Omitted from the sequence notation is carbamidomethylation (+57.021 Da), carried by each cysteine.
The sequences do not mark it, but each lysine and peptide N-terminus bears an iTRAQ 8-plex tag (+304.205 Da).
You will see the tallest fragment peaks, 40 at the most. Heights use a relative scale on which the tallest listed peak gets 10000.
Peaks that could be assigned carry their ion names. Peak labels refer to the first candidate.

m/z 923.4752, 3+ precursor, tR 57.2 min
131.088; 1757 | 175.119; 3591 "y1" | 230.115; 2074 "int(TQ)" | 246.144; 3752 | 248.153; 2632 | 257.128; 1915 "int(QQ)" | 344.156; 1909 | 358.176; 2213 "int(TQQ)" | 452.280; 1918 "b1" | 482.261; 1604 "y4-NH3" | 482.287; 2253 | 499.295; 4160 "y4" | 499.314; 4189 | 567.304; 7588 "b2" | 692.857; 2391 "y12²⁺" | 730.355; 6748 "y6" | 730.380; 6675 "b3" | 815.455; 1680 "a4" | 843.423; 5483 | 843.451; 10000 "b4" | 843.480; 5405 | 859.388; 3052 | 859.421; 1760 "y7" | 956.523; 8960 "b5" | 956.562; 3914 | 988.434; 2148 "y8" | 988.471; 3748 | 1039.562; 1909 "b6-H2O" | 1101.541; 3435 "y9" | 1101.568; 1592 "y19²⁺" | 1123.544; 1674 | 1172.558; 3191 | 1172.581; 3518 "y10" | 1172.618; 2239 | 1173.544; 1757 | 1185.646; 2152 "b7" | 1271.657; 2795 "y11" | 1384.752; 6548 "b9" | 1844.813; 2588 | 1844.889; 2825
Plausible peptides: {"FDYILTQQALVALEECAPINR": "99%"}
Mods: only the fixed ones | Formula: C117[13C]7H198N31[15N]O37S | Monoisotopic mass: 2767.4522 Da | Intensity explained: 63% | Bonds covered: 15 of 20 | Protein's organism: Arachis hypogaea

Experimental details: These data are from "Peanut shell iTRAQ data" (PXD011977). The sample analysed here came from Arachis hypogaea. The protease here was trypsin. Run on TripleTOF 5600.